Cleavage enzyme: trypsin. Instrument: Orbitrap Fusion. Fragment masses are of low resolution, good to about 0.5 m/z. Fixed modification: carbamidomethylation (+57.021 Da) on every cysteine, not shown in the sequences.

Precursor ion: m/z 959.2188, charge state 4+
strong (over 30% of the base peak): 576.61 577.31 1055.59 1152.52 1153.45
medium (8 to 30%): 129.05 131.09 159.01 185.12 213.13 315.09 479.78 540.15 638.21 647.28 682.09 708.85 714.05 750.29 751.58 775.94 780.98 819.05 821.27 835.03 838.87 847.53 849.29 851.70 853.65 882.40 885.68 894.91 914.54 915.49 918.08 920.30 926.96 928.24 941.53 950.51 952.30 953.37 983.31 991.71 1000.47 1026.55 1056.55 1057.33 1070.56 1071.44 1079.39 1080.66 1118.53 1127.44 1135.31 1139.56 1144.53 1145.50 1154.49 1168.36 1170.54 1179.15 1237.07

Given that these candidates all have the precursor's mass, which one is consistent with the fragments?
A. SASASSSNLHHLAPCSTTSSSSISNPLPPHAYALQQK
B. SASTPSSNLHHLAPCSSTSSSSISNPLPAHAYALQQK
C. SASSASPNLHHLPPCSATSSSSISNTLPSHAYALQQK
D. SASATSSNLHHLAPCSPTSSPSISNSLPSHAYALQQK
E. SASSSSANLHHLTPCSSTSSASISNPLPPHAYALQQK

SASSSSANLHHLTPCSSTSSASISNPLPPHAYALQQK, labeled E. In terms of matched b and y ions, the counts are 16 for A, 9 for B, 9 for C, 8 for D and 24 for E.

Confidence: almost certain, 99%
Fragment matches: 129.05 y1-H2O, 131.09 a2, 159.01 b2, 315.09 b4-H2O, 479.78 y8^2, 540.15 b11^2, 576.61 y10^2, 647.28 b13^2, 682.09 y12^2, 750.29 y6, 775.94 b15^2, 821.27 y7, 838.87 y15^2, 882.40 y16^2, 894.91 b27^3, 918.08 y17^2, 1000.47 b20^2, 1055.59 y9 or y20^2, 1070.56 b22-H2O^2, 1079.39 b11 or b22^2, 1152.52 y10, 1153.45 y10 isotope, 1170.54 b24-H2O^2